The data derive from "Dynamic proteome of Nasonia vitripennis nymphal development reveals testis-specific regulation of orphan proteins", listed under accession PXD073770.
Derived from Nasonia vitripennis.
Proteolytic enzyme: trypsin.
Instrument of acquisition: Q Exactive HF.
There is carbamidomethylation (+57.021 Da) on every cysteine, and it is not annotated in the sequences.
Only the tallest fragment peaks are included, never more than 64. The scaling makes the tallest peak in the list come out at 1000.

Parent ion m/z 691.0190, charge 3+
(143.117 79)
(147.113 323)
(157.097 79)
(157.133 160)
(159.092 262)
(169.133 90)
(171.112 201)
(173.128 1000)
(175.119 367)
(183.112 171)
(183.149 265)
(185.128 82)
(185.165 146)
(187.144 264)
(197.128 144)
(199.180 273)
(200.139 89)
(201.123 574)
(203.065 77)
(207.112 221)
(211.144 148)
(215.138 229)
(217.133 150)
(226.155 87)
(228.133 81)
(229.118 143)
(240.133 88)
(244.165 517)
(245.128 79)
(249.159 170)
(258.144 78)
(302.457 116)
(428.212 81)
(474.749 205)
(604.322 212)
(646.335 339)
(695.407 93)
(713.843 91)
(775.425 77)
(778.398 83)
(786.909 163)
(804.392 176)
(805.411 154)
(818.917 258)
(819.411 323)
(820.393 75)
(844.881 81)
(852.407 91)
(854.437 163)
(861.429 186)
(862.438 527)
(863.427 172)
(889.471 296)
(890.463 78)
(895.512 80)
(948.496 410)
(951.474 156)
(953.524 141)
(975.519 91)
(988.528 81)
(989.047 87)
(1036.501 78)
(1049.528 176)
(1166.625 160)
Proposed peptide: SIFSPIYNIM[Oxidation]PDKSDLSK
Probability: 90%
Modifications: oxidation on M10; Elemental formula: C93H147N21O30S; Monoisotopic mass: 2070.0343 Da; Precursor mass error: +0.4 ppm; Bond coverage: 8 of 17; Protein: Uncharacterized protein (A0A7M7Q3P4); Taxon: Nasonia vitripennis; Residues the ladder does not order: S1-I2, P5-I6, Y7-I9, P11-S14, D15-S17
What each peak is:
(143.117 79) n/a
(147.113 323) y1
(157.097 79) n/a
(157.133 160) n/a
(159.092 262) n/a
(169.133 90) n/a
(171.112 201) n/a
(173.128 1000) a2
(175.119 367) n/a
(183.112 171) b2-H2O
(183.149 265) n/a
(185.128 82) n/a
(185.165 146) n/a
(187.144 264) n/a
(197.128 144) n/a
(199.180 273) n/a
(200.139 89) n/a
(201.123 574) b2
(203.065 77) n/a
(207.112 221) n/a
(211.144 148) n/a
(215.138 229) n/a
(217.133 150) n/a
(226.155 87) n/a
(228.133 81) n/a
(229.118 143) n/a
(240.133 88) n/a
(244.165 517) n/a
(245.128 79) n/a
(249.159 170) n/a
(258.144 78) n/a
(302.457 116) n/a
(428.212 81) int PDKS
(474.749 205) n/a
(604.322 212) n/a
(646.335 339) n/a
(695.407 93) n/a
(713.843 91) y12^2+
(775.425 77) n/a
(778.398 83) n/a
(786.909 163) n/a
(804.392 176) n/a
(805.411 154) b14^2+
(818.917 258) y14^2+
(819.411 323) n/a
(820.393 75) n/a
(844.881 81) n/a
(852.407 91) n/a
(854.437 163) n/a
(861.429 186) n/a
(862.438 527) y15^2+
(863.427 172) n/a
(889.471 296) y8
(890.463 78) n/a
(895.512 80) n/a
(948.496 410) n/a
(951.474 156) n/a
(953.524 141) n/a
(975.519 91) n/a
(988.528 81) n/a
(989.047 87) n/a
(1036.501 78) y9
(1049.528 176) n/a
(1166.625 160) n/a